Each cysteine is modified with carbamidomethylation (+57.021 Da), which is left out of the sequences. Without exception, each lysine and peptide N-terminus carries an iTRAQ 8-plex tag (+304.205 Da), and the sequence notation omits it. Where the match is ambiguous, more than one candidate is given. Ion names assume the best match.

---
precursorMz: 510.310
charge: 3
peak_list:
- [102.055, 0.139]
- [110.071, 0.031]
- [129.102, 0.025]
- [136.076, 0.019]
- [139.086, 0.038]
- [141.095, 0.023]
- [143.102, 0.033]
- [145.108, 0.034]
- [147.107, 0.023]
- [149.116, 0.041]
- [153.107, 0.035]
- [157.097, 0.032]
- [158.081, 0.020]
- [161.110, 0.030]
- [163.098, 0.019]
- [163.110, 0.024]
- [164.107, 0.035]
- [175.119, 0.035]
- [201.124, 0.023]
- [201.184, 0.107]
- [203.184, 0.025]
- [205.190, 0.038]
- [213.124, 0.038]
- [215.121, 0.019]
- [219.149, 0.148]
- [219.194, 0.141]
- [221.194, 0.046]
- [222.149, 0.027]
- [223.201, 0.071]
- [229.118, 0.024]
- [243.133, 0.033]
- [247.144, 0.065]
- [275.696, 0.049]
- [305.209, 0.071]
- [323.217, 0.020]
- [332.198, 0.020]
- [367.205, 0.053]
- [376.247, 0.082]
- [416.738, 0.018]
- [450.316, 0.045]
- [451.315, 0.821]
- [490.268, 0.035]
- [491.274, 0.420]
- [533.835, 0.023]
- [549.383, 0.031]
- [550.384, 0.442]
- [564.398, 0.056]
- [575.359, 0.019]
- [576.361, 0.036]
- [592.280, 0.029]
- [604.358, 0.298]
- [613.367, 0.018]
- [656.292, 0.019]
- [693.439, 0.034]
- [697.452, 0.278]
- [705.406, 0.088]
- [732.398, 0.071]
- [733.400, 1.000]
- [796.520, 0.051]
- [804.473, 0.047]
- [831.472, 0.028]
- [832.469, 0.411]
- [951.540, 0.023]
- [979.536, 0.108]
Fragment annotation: 102.055 -> immonium E; 201.124 -> DL-CO internal; 219.149 -> VF-CO internal; 229.118 -> DL internal; 243.133 -> LE internal; 247.144 -> VF internal; 275.696 -> y2(2+); 305.209 -> cleaved tag; 376.247 -> b1; 451.315 -> y1; 491.274 -> b2; 550.384 -> y2; 576.361 -> a3; 604.358 -> b3; 697.452 -> y3; 705.406 -> a4; 733.400 -> b4; 796.520 -> y4; 804.473 -> a5; 832.469 -> b5; 951.540 -> a6; 979.536 -> b6
Candidates, best first:
  ADLEVFVK | secure
PTMs: only the fixed ones | Chemical formula: C57[13C]14H117N15[15N]2O19 | Theoretical neutral mass: 1527.9122 Da | Matched intensity: 75% | Cleavages seen: 7 of 7 | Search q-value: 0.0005 | From protein: Peptidase M3A/M3B catalytic domain-containing protein (PHATRDRAFT_48190, B7G6A3)

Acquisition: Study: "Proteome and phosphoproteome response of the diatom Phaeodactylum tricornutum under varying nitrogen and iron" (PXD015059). Species: Phaeodactylum tricornutum. Conditions of this sample: material: cells. Cleaved with trypsin. Analysis was carried out on LTQ Orbitrap Velos.